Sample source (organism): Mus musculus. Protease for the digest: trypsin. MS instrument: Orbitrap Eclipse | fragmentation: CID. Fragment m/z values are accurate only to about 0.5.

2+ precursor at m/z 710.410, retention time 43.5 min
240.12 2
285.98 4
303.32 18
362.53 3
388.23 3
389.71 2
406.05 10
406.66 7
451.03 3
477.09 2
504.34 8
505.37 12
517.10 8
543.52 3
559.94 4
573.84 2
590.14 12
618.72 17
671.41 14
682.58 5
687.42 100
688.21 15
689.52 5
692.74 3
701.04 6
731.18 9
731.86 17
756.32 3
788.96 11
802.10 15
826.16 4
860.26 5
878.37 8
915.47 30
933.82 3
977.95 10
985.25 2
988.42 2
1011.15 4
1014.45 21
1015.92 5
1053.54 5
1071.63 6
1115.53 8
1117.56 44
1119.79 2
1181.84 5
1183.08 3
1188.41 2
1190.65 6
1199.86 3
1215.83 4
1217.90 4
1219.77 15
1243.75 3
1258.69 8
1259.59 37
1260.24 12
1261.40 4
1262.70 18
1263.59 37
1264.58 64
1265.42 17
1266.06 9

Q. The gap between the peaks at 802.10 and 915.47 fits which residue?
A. gap=113.37; residue=leucine or isoleucine (L/I); residue mass=113.08

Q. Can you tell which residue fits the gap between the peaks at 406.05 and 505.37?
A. Measured gap 99.32 versus residue mass 99.07: a match to valine (V).

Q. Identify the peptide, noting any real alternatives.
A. (+304.21)-TVIIT(+27.99)QEQR - 90%

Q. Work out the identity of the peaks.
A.
  303.32 y_2
  406.05 b_1
  505.37 b_2
  590.14 a_3
  671.41 y_5-H2O
  802.10 y_6
  915.47 y_7
  988.42 b_6
  1014.45 y_8
  1117.56 b_7